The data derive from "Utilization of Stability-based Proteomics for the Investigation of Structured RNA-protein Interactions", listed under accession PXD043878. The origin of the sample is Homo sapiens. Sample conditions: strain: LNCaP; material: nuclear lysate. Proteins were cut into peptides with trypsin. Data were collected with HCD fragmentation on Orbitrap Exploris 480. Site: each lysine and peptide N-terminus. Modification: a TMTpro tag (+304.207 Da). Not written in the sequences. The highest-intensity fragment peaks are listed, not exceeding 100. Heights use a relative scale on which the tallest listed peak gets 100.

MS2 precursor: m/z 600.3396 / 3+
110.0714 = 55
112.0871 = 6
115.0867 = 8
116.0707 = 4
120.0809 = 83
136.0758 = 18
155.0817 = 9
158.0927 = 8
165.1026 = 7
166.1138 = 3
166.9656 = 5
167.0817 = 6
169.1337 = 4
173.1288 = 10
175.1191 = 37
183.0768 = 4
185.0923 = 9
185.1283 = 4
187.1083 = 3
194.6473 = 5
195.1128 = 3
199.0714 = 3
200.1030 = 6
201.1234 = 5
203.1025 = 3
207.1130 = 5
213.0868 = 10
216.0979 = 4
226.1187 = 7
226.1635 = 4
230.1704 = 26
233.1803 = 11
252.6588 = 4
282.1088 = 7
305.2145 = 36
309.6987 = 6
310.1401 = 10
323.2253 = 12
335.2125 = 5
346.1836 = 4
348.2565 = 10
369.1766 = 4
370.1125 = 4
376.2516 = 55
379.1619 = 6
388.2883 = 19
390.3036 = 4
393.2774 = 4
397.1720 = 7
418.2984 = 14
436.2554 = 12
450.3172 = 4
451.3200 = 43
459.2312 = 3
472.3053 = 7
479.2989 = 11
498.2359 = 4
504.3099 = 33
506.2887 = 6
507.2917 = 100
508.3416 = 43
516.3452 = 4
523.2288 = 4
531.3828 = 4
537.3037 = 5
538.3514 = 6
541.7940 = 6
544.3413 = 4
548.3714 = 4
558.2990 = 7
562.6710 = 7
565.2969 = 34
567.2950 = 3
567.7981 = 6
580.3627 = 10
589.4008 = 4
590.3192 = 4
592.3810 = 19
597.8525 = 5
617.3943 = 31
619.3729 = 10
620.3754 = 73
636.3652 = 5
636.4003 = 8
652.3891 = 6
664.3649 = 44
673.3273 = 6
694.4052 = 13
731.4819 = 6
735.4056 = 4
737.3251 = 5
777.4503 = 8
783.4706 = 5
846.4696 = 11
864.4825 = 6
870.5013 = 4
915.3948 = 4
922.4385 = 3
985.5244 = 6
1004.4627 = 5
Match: AMLPPN(+0.98)SFQGK [0.98]
Matched intensity: 43%; Bonds covered: 10 of 10; Protein: 2,4-dienoyl-CoA reductase [(3E)-enoyl-CoA-producing], mitochondrial (DECR1, Q16698); Taxon: Homo sapiens; Observed mass: 1797.997 Da
Fragment assignments: 451.3200 -> y1, 226.1635 -> y1++, 508.3416 -> y2, 636.4003 -> y3, 783.4706 -> y4, 870.5013 -> y5, 985.5244 -> y6, 541.7940 -> y7++, 590.3192 -> y8++, 376.2516 -> b1, 507.2917 -> b2, 620.3754 -> b3, 619.3729 -> y3-NH3, 348.2565 -> a1, 479.2989 -> a2, 592.3810 -> a3, 310.1401 -> internal-PPN(+0.98), 397.1720 -> internal-PPN(+0.98)S, 120.0809 -> F immonium, 305.2145 -> tag ion